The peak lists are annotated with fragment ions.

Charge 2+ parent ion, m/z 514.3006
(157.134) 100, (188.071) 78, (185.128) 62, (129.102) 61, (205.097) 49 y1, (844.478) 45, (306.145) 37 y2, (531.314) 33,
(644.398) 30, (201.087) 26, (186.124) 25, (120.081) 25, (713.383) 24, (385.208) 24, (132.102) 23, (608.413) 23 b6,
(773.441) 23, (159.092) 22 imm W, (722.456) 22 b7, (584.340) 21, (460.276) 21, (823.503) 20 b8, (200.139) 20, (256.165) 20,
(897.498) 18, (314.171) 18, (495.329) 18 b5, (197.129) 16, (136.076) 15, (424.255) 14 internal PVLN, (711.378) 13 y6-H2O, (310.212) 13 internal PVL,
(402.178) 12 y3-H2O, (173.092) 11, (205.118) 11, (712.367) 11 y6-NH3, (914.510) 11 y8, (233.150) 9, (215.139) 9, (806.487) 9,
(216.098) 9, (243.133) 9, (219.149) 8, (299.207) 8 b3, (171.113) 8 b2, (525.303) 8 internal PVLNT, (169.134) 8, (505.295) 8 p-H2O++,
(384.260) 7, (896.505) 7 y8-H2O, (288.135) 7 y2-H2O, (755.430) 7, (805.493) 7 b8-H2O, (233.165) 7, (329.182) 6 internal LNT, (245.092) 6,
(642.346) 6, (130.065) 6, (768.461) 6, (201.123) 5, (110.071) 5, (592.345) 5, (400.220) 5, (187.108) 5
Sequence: LGKPVLNTW
Reliability: 99%
Modifications: none; Error: +0.4 ppm; Matched intensity: 27%; Source protein: Adhesion G protein-coupled receptor F5 (ADGRF5, Q8IZF2); Residues: 803-811; Species: Homo sapiens; Measured neutral mass: 1026.587 Da
Likely co-fragmented peptide: ALAEIAKAEL (2+), giving y1 132.102, b2 185.128, b3 256.165, b4 385.208, y4 460.276, y5 531.314, y6 644.398, b8 768.461, y7 773.441, y8 844.478, b9 897.498

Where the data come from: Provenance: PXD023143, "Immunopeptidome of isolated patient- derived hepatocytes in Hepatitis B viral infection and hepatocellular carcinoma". This one is from Homo sapiens. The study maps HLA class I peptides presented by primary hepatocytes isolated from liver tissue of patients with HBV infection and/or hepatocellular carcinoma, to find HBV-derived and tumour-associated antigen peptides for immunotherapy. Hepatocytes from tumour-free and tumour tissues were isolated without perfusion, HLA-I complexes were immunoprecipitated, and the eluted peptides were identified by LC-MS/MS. The sample: extract: HLA-I bound peptides (immunoprecipitation). The peptides were measured without protease digestion. The instrument was Orbitrap Fusion Lumos, and the fragmentation method was HCD.